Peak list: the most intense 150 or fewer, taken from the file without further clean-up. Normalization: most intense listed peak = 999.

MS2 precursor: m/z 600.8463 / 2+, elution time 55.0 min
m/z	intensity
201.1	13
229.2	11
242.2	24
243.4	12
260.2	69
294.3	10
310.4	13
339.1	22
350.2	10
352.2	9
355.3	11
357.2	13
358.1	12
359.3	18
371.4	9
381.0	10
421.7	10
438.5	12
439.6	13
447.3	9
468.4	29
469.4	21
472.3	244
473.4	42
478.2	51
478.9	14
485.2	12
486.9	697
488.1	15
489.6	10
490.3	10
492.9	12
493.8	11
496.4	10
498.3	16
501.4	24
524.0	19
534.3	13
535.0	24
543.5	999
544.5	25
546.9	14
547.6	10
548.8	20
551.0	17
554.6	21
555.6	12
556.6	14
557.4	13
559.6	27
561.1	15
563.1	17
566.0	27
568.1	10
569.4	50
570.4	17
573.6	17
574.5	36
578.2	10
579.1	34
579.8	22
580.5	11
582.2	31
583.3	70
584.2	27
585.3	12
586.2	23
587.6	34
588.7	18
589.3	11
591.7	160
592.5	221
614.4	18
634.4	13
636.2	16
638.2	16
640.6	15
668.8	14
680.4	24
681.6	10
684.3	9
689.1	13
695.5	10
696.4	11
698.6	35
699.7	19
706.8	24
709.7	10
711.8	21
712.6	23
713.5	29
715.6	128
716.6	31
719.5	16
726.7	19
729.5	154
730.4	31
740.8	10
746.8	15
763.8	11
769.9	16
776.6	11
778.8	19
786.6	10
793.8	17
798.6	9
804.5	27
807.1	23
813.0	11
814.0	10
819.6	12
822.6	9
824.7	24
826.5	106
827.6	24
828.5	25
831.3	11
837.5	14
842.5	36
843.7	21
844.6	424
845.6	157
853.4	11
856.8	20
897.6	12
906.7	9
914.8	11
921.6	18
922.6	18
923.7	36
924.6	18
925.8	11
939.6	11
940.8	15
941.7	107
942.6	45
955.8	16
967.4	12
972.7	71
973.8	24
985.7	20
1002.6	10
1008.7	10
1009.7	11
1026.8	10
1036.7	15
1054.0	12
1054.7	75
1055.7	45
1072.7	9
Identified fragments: 242.2 -> y2-H2O | 260.2 -> y2 | 468.4 -> b4-H2O | 472.3 -> y4 | 473.4 -> y4 iso1 | 486.9 -> y8++ | 543.5 -> y9++ | 569.4 -> y5-H2O | 570.4 -> y5-H2O iso1 | 587.6 -> y5 | 591.7 -> prec-H2O++ | 698.6 -> y6-NH3 | 699.7 -> y6-NH3 iso1 | 715.6 -> y6 | 716.6 -> y6 iso1 | 729.5 -> b6 | 730.4 -> b6 iso1 | 842.5 -> b7 | 844.6 -> y7 | 845.6 -> y7 iso1 | 923.7 -> b8-H2O | 941.7 -> b8 | 942.6 -> b8 iso1 | 972.7 -> y8 | 973.8 -> y8 iso1 | 1054.7 -> b9 | 1055.7 -> b9 iso1
Candidate: DLKEQDLVIK (confident)
Modifications: none; Calculated monoisotopic mass: 1199.6762 Da; Precursor mass error: +1.6 ppm; Bond coverage: 9 of 9; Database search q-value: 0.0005; Source protein: Valine--tRNA ligase (valS, A6QHJ8); Location: 324-333; Protein's organism: Staphylococcus aureus; Precursor neutral mass: 1199.678 Da; Order taken from the database: none

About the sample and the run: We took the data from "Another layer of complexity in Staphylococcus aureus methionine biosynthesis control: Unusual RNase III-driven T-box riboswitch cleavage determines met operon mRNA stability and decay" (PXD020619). The biological source of the sample is Staphylococcus aureus subsp. aureus str. Newman. The sample was digested using trypsin. Fragmentation technique: CID. MS2 resolution: low (0.5 m/z tolerance).